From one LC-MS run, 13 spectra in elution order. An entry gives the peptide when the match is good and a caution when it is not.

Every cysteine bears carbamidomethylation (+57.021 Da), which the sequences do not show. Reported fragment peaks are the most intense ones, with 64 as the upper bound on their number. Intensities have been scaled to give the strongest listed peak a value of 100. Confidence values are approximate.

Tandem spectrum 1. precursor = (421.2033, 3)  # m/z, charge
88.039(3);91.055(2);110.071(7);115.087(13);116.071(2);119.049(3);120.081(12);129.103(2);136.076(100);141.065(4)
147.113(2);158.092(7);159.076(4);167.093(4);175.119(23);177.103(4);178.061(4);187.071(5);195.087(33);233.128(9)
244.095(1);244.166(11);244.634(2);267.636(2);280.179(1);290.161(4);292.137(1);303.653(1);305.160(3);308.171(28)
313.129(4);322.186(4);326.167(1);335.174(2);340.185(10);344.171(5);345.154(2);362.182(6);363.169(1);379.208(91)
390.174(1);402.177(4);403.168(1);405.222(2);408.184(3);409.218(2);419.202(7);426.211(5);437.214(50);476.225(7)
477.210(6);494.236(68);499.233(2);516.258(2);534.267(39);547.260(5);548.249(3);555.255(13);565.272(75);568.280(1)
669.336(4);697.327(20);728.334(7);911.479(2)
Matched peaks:
m/z 175.119: y1 +R
m/z 322.186: y2 +F
m/z 379.208: y3 +G
m/z 494.236: y4 +D
m/z 565.272: y5 +A
m/z 728.334: y6 +Y
m/z 195.087: b2 +GH
m/z 308.171: b3 +L
m/z 437.214: b4 +E
m/z 534.267: b5 +P
m/z 267.636: b5(2+)
m/z 697.327: b6 +Y
m/z 158.092: y1-NH3
m/z 305.160: y2-NH3
m/z 362.182: y3-NH3
m/z 476.225: y4-H2O
m/z 477.210: y4-NH3
m/z 547.260: y5-H2O
m/z 548.249: y5-NH3
m/z 290.161: b3-H2O
m/z 419.202: b4-H2O
m/z 516.258: b5-H2O
m/z 167.093: a2
m/z 280.179: a3
m/z 409.218: a4
m/z 669.336: a6
m/z 159.076: internal AD-CO
m/z 187.071: internal AD
m/z 244.095: internal ADG
m/z 340.185: internal LEP
m/z 88.039: imm(D)
m/z 110.071: imm(H)
m/z 120.081: imm(F)
m/z 136.076: imm(Y)
Top hit: GHLEPYADGFR (almost certain, 99%)
Modified residues: none
Chemical formula: C57H80N16O17
Theoretical neutral mass: 1260.5887 Da
Mass error: -0.5 ppm
Organism: Sordaria macrospora
Neutral mass: 1260.588 Da
Order taken from the database: G1-H2

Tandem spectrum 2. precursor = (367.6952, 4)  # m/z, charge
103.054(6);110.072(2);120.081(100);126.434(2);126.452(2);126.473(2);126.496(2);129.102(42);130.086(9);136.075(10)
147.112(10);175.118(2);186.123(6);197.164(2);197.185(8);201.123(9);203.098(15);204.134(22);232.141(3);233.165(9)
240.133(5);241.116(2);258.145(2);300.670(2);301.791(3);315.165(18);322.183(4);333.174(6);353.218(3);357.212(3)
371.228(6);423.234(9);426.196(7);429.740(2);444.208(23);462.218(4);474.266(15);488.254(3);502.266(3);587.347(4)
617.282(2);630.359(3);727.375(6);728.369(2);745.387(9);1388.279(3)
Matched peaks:
m/z 147.112: y1 +K
m/z 204.134: y2 +G
m/z 333.174: y3 +E
m/z 462.218: y4 +E
m/z 258.145: b2 +KE
m/z 371.228: b3 +I
m/z 502.266: b4 +M
m/z 630.359: b5 +K
m/z 745.387: b6 +D
m/z 429.740: b7(2+) +I
m/z 129.102: y1-H2O
m/z 130.086: y1-NH3
m/z 186.123: y2-H2O
m/z 315.165: y3-H2O
m/z 444.208: y4-H2O
m/z 240.133: b2-H2O
m/z 241.116: b2-NH3
m/z 353.218: b3-H2O
m/z 727.375: b6-H2O
m/z 728.369: b6-NH3
m/z 357.212: internal KDI
m/z 488.254: internal IMKD
m/z 120.081: imm(F)
Top hit: KEIMKDIFEEGK picked at isotope +1 (almost certain, 99%)
Modified residues: none
Chemical formula: C65H107N15O21S
Theoretical neutral mass: 1465.7487 Da
Organism: Sordaria macrospora
Neutral mass: 1466.752 Da (M+1 peak)
Order taken from the database: K1-E2

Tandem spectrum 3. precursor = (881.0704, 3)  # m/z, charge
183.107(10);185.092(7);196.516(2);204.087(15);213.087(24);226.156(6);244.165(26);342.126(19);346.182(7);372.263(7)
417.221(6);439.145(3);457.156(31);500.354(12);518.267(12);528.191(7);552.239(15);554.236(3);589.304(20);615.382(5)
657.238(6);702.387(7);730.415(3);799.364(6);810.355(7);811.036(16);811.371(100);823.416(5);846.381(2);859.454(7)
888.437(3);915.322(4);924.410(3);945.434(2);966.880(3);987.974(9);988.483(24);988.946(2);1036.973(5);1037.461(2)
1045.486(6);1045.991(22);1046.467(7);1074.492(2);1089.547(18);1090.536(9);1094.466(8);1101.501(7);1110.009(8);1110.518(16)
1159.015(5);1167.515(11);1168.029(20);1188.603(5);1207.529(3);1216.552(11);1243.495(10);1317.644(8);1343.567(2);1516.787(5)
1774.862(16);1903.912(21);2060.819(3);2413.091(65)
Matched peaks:
m/z 244.165: y2 +PK
m/z 372.263: y3 +K
m/z 500.354: y4 +K
m/z 615.382: y5 +D
m/z 730.415: y6 +D
m/z 859.454: y7 +E
m/z 988.483: y8 +E
m/z 1089.547: y9 +T
m/z 1188.603: y10 +V
m/z 1317.644: y11 +E
m/z 1516.787: y13 +AK
m/z 823.416: y14(2+) +E
m/z 1774.862: y15 +E
m/z 1903.912: y16 +E
m/z 987.974: y17(2+) +A
m/z 1045.486: y18(2+) +D
m/z 1110.009: y19(2+) +E
m/z 2413.091: y21 +PD[-18.0106]
m/z 552.239: b5
m/z 226.156: y2-H2O
m/z 1036.973: y18-NH3(2+)
m/z 1101.501: y19-NH3(2+)
m/z 439.145: internal PD[-18.0106]ED
m/z 1110.518: y19(2+) iso1
Top hit: EVPD[-18.0106]EDAEEEAKEVTEEDDKKPK (about even, 50%) or E[-18.0106]VPDEDAEEEAKEVTEEDDKKPK (less likely, 30%)
Neutral mass: 2640.189 Da

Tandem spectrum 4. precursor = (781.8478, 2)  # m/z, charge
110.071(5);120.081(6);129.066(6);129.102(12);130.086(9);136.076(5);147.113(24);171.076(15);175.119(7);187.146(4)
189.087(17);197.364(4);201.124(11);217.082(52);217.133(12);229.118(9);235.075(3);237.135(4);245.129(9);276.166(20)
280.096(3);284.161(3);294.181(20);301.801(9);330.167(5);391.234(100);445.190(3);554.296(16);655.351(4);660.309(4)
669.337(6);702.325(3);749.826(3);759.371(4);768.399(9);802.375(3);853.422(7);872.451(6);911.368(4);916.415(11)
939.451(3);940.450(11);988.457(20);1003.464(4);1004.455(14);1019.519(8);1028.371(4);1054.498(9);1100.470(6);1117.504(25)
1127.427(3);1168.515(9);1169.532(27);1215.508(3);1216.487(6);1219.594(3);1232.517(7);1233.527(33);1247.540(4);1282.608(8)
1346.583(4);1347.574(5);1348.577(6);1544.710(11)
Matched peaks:
m/z 147.113: y1 +K
m/z 294.181: y2 +F
m/z 391.234: y3 +P
m/z 554.296: y4 +Y
m/z 655.351: y5 +T
m/z 802.375: y6 +M[+15.9949]
m/z 916.415: y7 +N
m/z 1003.464: y8 +S
m/z 1117.504: y9 +N
m/z 1232.517: y10 +D
m/z 217.082: b2 +TD
m/z 330.167: b3 +I
m/z 445.190: b4 +D
m/z 129.102: y1-H2O
m/z 130.086: y1-NH3
m/z 939.451: y8-CH4SO
m/z 1100.470: y9-NH3
m/z 1215.508: y10-NH3
m/z 189.087: a2
m/z 201.124: internal DI-CO
m/z 217.133: internal PF-CO
m/z 229.118: internal DI
m/z 245.129: internal PF
m/z 120.081: imm(F)
m/z 136.076: imm(Y)
m/z 940.450: y8-CH4SO iso1
m/z 1233.527: y10 iso1
Top hit: TDIDNSNM[+15.9949]TYPFK picked at isotope +1 (almost certain, 99%)
Modified residues: oxidation on M8
Chemical formula: C67H100N16O25S
Theoretical neutral mass: 1560.6766 Da
Organism: Sordaria macrospora
Neutral mass: 1561.681 Da (M+1 peak)
Order taken from the database: T1-D2

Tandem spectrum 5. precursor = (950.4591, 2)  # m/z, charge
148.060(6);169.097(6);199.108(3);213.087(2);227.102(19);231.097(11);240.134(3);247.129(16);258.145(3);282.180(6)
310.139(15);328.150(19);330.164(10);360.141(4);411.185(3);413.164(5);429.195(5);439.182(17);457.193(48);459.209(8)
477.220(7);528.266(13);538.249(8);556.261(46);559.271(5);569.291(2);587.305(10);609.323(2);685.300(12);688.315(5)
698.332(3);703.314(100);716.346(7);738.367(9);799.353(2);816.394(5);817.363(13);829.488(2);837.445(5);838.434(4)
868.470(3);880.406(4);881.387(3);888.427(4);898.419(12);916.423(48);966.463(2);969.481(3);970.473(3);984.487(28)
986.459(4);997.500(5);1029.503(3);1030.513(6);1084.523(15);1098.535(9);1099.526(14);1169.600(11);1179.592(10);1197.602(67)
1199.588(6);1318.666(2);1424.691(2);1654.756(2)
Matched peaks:
m/z 148.060: y1 +E
m/z 247.129: y2 +V
m/z 477.220: y4 +TE
m/z 703.314: y6 +PE
m/z 816.394: y7 +I
m/z 984.487: y9 +PA
m/z 559.271: b5
m/z 688.315: b6 +E
m/z 817.363: b7 +E
m/z 916.423: b8 +V
m/z 1084.523: b10 +PA
m/z 1197.602: b11 +I
m/z 459.209: y4-H2O
m/z 685.300: y6-H2O
m/z 1424.691: y13-H2O
m/z 799.353: b7-H2O
m/z 898.419: b8-H2O
m/z 1179.592: b11-H2O
m/z 888.427: a8
m/z 1169.600: a11
m/z 169.097: internal PA
m/z 199.108: internal PE-CO
m/z 213.087: internal TE-H2O
m/z 227.102: internal PE
m/z 231.097: internal TE
m/z 240.134: internal EK-H2O
m/z 258.145: internal EK
m/z 282.180: internal PAI
m/z 310.139: internal PET-H2O
m/z 328.150: internal PET
m/z 330.164: internal TEV
m/z 360.141: internal TEE
m/z 457.193: internal PETE
m/z 556.261: internal PETEV
m/z 609.323: internal PAIPET
Top hit: AEEKTEEVPAIPETEVE (almost certain, 99%)
Modified residues: none
Chemical formula: C81H130N18O34
Theoretical neutral mass: 1898.8997 Da
Mass error: +2.1 ppm
Organism: Sordaria macrospora
Neutral mass: 1898.904 Da
Order taken from the database: A1-T5, P9-A10, P12-E13, T14-E15

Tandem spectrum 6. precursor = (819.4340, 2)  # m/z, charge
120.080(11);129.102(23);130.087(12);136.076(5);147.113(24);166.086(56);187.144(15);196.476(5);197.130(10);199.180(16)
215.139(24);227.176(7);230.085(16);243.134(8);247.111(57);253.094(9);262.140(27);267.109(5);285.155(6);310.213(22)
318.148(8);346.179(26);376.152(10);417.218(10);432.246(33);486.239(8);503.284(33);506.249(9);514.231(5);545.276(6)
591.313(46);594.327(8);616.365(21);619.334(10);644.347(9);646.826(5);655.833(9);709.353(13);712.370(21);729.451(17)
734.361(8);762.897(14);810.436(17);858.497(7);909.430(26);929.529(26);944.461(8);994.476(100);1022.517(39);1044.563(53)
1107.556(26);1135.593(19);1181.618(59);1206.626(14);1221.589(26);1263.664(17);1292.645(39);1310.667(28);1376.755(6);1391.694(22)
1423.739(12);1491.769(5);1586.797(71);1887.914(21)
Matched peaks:
m/z 147.113: y1 +K
m/z 262.140: y2 +D
m/z 432.246: y4 +GL
m/z 503.284: y5 +A
m/z 616.365: y6 +L
m/z 729.451: y7 +L
m/z 858.497: y8 +E
m/z 929.529: y9 +A
m/z 1044.563: y10 +D
m/z 1181.618: y11 +H
m/z 591.313: y11(2+)
m/z 1310.667: y12 +E
m/z 655.833: y12(2+)
m/z 1423.739: y13 +I
m/z 712.370: y13(2+)
m/z 762.897: y14(2+) +T
m/z 215.139: b2 +LT
m/z 594.327: b5 +IEH
m/z 709.353: b6 +D
m/z 909.430: b8 +AE
m/z 1022.517: b9 +L
m/z 1135.593: b10 +L
m/z 1206.626: b11 +A
m/z 1263.664: b12 +G
m/z 1376.755: b13 +L
m/z 1491.769: b14 +D
m/z 129.102: y1-H2O
m/z 130.087: y1-NH3
m/z 1292.645: y12-H2O
m/z 646.826: y12-H2O(2+)
m/z 197.130: b2-H2O
m/z 310.213: b3-H2O
m/z 187.144: a2
m/z 810.436: precursor-H2O(2+)
m/z 199.180: internal LL-CO
m/z 227.176: internal LL
m/z 243.134: internal IE
m/z 253.094: internal HD
m/z 267.109: internal EH
Top hit: LTIEHDAELLAGLDK (highly likely, 90%)
Modified residues: none
Chemical formula: C72H120N18O25
Theoretical neutral mass: 1636.8672 Da
Mass error: -8.4 ppm
Organism: Sordaria macrospora
Neutral mass: 1636.853 Da
Order taken from the database: none

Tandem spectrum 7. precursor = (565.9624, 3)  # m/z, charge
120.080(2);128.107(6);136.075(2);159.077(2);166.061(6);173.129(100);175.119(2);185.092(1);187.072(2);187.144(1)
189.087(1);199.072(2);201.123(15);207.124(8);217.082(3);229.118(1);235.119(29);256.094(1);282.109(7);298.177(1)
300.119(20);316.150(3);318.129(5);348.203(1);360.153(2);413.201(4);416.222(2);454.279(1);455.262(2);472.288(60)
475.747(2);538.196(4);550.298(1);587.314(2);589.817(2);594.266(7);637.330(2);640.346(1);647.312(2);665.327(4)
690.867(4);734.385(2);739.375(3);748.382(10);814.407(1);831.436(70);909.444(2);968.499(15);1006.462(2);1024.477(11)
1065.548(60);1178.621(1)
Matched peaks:
m/z 175.119: y1 +R
m/z 472.288: y4 +PLS
m/z 587.314: y5 +D
m/z 734.385: y6 +F
m/z 831.436: y7 +P
m/z 416.222: y7(2+)
m/z 968.499: y8 +H
m/z 1065.548: y9 +P
m/z 589.817: y10(2+) +L
m/z 640.346: y11(2+) +T
m/z 690.867: y12(2+) +T
m/z 748.382: y13(2+) +D
m/z 201.123: b2 +SI
m/z 316.150: b3 +D
m/z 454.279: y4-H2O
m/z 455.262: y4-NH3
m/z 814.407: y7-NH3
m/z 475.747: y8-H2O(2+)
m/z 739.375: y13-H2O(2+)
m/z 173.129: a2
m/z 189.087: internal DT-CO
m/z 199.072: internal DT-H2O
m/z 207.124: internal PH-CO
m/z 217.082: internal DT
m/z 229.118: internal ID
m/z 235.119: internal PH
m/z 298.177: internal PLS
m/z 300.119: internal DTT-H2O
m/z 318.129: internal DTT
m/z 348.203: internal LPH
m/z 360.153: internal PFD
m/z 413.201: internal DPLS
m/z 594.266: internal PHPFD
m/z 120.080: imm(F)
Top hit: SIDTTLPHPFDPLSR (almost certain, 99%)
Modified residues: none
Chemical formula: C76H118N20O24
Theoretical neutral mass: 1694.8628 Da
Mass error: +1.5 ppm
Organism: Sordaria macrospora
Neutral mass: 1694.865 Da
Order taken from the database: S1-I2, P12-S14

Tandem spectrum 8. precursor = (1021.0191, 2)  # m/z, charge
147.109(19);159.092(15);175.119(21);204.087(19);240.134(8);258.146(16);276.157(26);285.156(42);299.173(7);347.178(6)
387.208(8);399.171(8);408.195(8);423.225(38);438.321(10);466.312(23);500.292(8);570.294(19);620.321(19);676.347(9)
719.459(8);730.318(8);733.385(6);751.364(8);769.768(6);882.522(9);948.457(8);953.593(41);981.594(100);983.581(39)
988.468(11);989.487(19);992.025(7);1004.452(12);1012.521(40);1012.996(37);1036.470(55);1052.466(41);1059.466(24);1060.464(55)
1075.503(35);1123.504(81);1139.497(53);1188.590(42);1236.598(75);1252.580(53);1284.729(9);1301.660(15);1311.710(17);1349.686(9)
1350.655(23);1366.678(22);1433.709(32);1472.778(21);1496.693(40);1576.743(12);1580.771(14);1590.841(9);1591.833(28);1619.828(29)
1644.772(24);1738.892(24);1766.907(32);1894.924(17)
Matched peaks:
m/z 276.157: y2 +EK
m/z 423.225: y3 +F
m/z 570.294: y4 +F
m/z 730.318: y5 +C
m/z 1059.466: y8 +PTM
m/z 466.312: b4
m/z 719.459: b7 +PGV
m/z 882.522: b8 +Y
m/z 981.594: b9 +V
m/z 258.146: y2-H2O
m/z 438.321: a4
m/z 953.593: a9
m/z 1060.464: y8 iso1
Top hit: RPLVPGVYVPTMCFFEK picked at isotope +1 (highly likely, 90%)
Modified residues: only the fixed ones
Chemical formula: C96H146N22O23S2
Theoretical neutral mass: 2039.0373 Da
Organism: Sordaria macrospora
Neutral mass: 2040.024 Da (M+1 peak)
Order taken from the database: R1-V4, P5-V7, P10-M12, E16-K17

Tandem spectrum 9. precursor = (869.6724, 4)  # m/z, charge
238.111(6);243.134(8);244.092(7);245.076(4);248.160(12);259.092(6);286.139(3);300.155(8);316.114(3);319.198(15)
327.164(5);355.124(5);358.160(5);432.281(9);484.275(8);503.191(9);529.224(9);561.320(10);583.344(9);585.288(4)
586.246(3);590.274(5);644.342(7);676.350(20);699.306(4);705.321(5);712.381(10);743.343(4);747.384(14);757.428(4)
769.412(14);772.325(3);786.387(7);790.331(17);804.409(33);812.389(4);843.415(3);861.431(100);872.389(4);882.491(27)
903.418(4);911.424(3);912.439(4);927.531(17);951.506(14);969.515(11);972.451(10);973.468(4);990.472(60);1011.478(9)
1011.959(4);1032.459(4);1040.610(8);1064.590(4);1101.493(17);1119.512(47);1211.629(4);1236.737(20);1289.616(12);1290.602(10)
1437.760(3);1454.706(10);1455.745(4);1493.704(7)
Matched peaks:
m/z 248.160: y2 +TK
m/z 319.198: y3 +A
m/z 432.281: y4 +L
m/z 561.320: y5 +E
m/z 676.350: y6 +D
m/z 747.384: y7 +A
m/z 804.409: y8 +G
m/z 861.431: y9 +G
m/z 990.472: y10 +E
m/z 1119.512: y11 +E
m/z 1289.616: y13 +GL
m/z 1493.704: y15 +GF
m/z 1011.478: y21(2+)
m/z 484.275: b5
m/z 583.344: b6 +V
m/z 712.381: b7 +E
m/z 769.412: b8 +G
m/z 882.491: b9 +L
m/z 969.515: b10 +S
m/z 786.387: y8-H2O
m/z 843.415: y9-H2O
m/z 972.451: y10-H2O
m/z 1101.493: y11-H2O
m/z 951.506: b10-H2O
m/z 1064.590: b11-H2O
m/z 243.134: internal LE
m/z 244.092: internal DQ
m/z 245.076: internal ED
m/z 259.092: internal EE
m/z 286.139: internal GEV
m/z 300.155: internal LGE
m/z 316.114: internal EEG
m/z 327.164: internal PSAA
m/z 358.160: internal EVE
m/z 529.224: internal PSAASN[+0.9840]
Top hit: ALLGEVEGLSLEDQPSAASN[+0.9840]GFGLEEGGADELATK (highly likely, 85%)
Modified residues: deamidation on N20
Chemical formula: C148H235N37O59
Theoretical neutral mass: 3474.6526 Da
Mass error: +2.3 ppm
Organism: Sordaria macrospora
Neutral mass: 3474.660 Da
Order taken from the database: A1-E5, L11-Q14, P15-N20, G21-F22, G23-L24, T34-K35

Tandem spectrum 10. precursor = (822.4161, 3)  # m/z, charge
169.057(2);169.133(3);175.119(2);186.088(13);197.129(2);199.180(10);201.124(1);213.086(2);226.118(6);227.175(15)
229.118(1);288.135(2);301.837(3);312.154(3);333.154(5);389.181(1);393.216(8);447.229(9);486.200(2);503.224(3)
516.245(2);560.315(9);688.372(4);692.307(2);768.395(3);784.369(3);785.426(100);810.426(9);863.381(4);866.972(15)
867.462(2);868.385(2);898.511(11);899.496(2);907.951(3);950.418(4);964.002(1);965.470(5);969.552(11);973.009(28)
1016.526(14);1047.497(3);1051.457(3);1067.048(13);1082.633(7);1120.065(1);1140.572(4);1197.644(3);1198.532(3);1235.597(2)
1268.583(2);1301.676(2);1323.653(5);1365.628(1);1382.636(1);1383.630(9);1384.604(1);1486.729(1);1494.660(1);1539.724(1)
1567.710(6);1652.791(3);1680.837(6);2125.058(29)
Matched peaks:
m/z 175.119: y1 +R
m/z 447.229: y5
m/z 560.315: y6 +I
m/z 688.372: y7 +Q
m/z 785.426: y8 +P
m/z 393.216: y8(2+)
m/z 898.511: y9 +L
m/z 969.552: y10 +A
m/z 1082.633: y11 +L
m/z 1197.644: y12 +D
m/z 973.009: y19(2+)
m/z 1016.526: y20(2+) +S
m/z 1067.048: y21(2+) +T
m/z 1140.572: y22(2+) +F
m/z 186.088: b2 +AN
m/z 333.154: b3 +F
m/z 868.385: b8
m/z 1268.583: b12
m/z 1383.630: b13 +D
m/z 1680.837: b16 +LAL
m/z 768.395: y8-NH3
m/z 964.002: y19-H2O(2+)
m/z 503.224: b5-H2O
m/z 201.124: internal DL-CO
m/z 226.118: internal PQ
m/z 229.118: internal DL
m/z 516.245: internal PFGVD
Top hit: ANFTSPDLPFGVDLALPQIGGSAR plus a sodium ion in place of a proton (+21.982 Da), site not determined (highly likely, 90%)
Organism: Sordaria macrospora
Neutral mass: 2464.226 Da

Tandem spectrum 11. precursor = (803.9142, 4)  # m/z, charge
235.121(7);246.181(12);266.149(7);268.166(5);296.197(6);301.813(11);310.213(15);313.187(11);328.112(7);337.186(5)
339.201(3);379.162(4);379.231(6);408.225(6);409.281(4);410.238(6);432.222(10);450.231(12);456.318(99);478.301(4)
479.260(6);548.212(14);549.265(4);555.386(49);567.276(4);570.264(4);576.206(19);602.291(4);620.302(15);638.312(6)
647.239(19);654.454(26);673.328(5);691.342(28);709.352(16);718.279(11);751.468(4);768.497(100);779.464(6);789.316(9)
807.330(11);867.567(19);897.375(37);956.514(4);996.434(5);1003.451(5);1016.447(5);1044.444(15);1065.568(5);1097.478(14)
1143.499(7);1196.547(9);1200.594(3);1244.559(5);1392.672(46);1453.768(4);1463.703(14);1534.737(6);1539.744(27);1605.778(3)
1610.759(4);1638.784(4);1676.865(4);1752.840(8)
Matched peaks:
m/z 246.181: y2 +VK
m/z 456.318: y4 +PI
m/z 555.386: y5 +V
m/z 654.454: y6 +V
m/z 768.497: y7 +N
m/z 867.567: y8 +V
m/z 807.330: b8
m/z 1003.451: b10 +PV
m/z 751.468: y7-NH3
m/z 576.206: b5-H2O
m/z 567.276: b6-H3PO4
m/z 647.239: b6-H2O
m/z 638.312: b7-H3PO4
m/z 718.279: b7-H2O
m/z 709.352: b8-H3PO4
m/z 789.316: b8-H2O
m/z 235.121: internal PH
m/z 268.166: internal PVA
m/z 296.197: internal PVV
m/z 310.213: internal VPI
m/z 313.187: internal VNV
m/z 328.112: internal PDD
m/z 339.201: internal PVAA
m/z 409.281: internal VVPI
m/z 410.238: internal NVVP
m/z 570.264: internal PHTFS
Top hit: ETS[+79.9663]PVAAAPVVTVPHTFSPDDFVNVVPIVK (more likely than not, 80%) or ET[+79.9663]SPVAAAPVVTVPHTFSPDDFVNVVPIVK (less likely, 10%)
Organism: Sordaria macrospora
Neutral mass: 3211.628 Da

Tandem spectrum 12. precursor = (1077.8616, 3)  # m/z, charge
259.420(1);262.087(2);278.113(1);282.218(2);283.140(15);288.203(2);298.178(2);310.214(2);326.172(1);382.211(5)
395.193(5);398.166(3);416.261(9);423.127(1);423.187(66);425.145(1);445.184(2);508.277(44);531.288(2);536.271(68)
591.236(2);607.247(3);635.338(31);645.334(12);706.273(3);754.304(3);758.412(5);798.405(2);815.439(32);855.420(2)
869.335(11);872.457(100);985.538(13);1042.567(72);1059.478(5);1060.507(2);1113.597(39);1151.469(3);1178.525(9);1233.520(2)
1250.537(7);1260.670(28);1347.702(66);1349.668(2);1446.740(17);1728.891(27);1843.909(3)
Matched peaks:
m/z 288.203: y2 +IR
m/z 416.261: y3 +Q
m/z 531.288: y4 +D
m/z 645.334: y5 +N
m/z 758.412: y6 +L
m/z 815.439: y7 +G
m/z 872.457: y8 +G
m/z 985.538: y9 +I
m/z 1042.567: y10 +G
m/z 1113.597: y11 +A
m/z 1260.670: y12 +F
m/z 1347.702: y13 +S
m/z 1728.891: y17
m/z 1843.909: y18 +D
m/z 423.187: b4
m/z 536.271: b5 +L
m/z 635.338: b6 +V
m/z 798.405: b7 +Y
m/z 1059.478: b9 +NM[+15.9949]
m/z 855.420: y8-NH3
m/z 395.193: a4
m/z 508.277: a5
m/z 262.087: internal NM[+15.9949]
m/z 278.113: internal YN
m/z 283.140: internal PGQ
m/z 310.214: internal PLV
m/z 326.172: internal DPL
m/z 382.211: internal PGQV
m/z 398.166: internal DPGQ
m/z 425.145: internal YNM[+15.9949]
Top hit: [-18.0106]-EVDPLVYNM[+15.9949]SLEDPGQVSFAGIGGLNDQIR (more likely than not, 70%)
Neutral mass: 3230.563 Da

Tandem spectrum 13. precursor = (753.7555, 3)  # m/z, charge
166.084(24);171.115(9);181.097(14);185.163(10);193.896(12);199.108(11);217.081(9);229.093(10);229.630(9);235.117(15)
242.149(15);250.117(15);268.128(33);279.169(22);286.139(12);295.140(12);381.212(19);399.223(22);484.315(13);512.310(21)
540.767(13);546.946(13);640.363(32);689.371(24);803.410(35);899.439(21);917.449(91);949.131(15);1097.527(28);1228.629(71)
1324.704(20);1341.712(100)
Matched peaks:
m/z 166.084: y1 +F
m/z 279.169: y2 +L
m/z 235.117: b2 +HP
m/z 689.371: b7
m/z 803.410: b8 +N
m/z 917.449: b9 +N
m/z 1228.629: b12 +PTI
m/z 1341.712: b13 +I
m/z 899.439: b9-H2O
m/z 1097.527: b11-H2O
m/z 1324.704: b13-NH3
m/z 181.097: internal PT-H2O
m/z 199.108: internal PT
m/z 229.093: internal NN
m/z 242.149: internal LQ
m/z 268.128: internal PTS-H2O
m/z 286.139: internal PTS
m/z 399.223: internal IPTS
m/z 640.363: internal PTSLLQ
Top hit: HPNLAGVNNPTIIPTSLLQLF (highly likely, 90%)
Modified residues: none
Chemical formula: C104H167N27O29
Theoretical neutral mass: 2258.2423 Da
Mass error: +1.0 ppm
Organism: Sordaria macrospora
Neutral mass: 2258.245 Da
Order taken from the database: H1-P2, N3-V7, P10-I12, P14-Q19

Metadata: Sample: Sordaria macrospora. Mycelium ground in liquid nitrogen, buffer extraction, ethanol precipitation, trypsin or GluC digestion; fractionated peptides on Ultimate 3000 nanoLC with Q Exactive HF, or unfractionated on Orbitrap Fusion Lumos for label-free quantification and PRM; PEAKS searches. The enzyme used for digestion was trypsin.